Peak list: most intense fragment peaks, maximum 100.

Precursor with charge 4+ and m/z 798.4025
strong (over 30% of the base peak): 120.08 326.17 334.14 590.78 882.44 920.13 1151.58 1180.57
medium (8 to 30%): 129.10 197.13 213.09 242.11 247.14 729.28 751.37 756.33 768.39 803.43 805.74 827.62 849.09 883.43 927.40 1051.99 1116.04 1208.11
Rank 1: ADFVLTEIAETEKLEPTEEELEEEIKR [90%]
Modified residues: none; Protein match: Trigger factor (tig, A0A4P9CCH0)
Labelled peaks: {"Imm-F": 120.08, "FV internal": 247.14, "b3+": 334.14, "y12++": 751.37, "y6+": 803.43, "y20+++": 805.74, "y22+++": 882.44, "y23+++": 920.13, "y18++": 1116.04, "y19++": 1151.58, "y20++": 1208.11}

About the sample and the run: The sample was taken from Eubacterium maltosivorans. Sample conditions: material: cells; medium: basal medium with 2.5 g/L peptone and 2.5 g/L yeast extract; treatment: carnitine; dose: 20 mM; time: late exponential phase. Proteins were cut into peptides with trypsin. Acquisition details: instrument Orbitrap Exploris 480, fragmentation HCD.